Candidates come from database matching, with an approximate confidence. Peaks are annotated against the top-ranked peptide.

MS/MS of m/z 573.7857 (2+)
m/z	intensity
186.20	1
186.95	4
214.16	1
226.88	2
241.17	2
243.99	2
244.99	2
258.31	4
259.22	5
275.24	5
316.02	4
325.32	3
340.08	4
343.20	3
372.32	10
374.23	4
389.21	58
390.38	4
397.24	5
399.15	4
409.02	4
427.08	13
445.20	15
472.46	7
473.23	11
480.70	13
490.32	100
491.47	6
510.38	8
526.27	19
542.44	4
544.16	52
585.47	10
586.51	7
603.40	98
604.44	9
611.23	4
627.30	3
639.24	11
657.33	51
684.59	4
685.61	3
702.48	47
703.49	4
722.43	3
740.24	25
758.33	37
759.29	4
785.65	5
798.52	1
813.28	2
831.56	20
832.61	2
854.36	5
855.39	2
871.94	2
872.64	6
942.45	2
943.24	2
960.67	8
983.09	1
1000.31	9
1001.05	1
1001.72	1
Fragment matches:
275.24: y2+
389.21: y3+
490.32: y4+
603.40: y5+
702.48: y6+
831.56: y7+
960.67: y8+
480.70: y8++
186.95: b2+
316.02: b3+
445.20: b4+
544.16: b5+
657.33: b6+
758.33: b7+
872.64: b8+
1000.31: b9+
258.31: y2-NH3+
372.32: y3-NH3+
473.23: y4-NH3+
585.47: y5-H2O+
684.59: y6-H2O+
427.08: b4-H2O+
526.27: b5-H2O+
639.24: b6-H2O+
740.24: b7-H2O+
854.36: b8-H2O+
390.38: y3+ isotope
491.47: y4+ isotope
604.44: y5+ isotope
703.49: y6+ isotope
759.29: b7+ isotope
832.61: y7+ isotope
Leading candidate: ADEEVLTNQK, 99%
Calculated mass: 1145.5564 Da
Precursor error: +0.4 ppm
Intensity explained: 87%
Bond coverage: 8 of 9
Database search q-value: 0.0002
Measured neutral mass: 1145.557 Da
Order taken from the database: A1-D2

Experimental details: Sample source (organism): Bacillus subtilis subsp. subtilis str. 168. Experimental condition: strain: 168; material: cells; medium: LB; extract: anti-FLAG affinity pull-down, in-gel tryptic digest. Protein cleavage by trypsin. Measurements were performed with Q Exactive Plus as the instrument. Fragment m/z values are accurate only to about 0.5.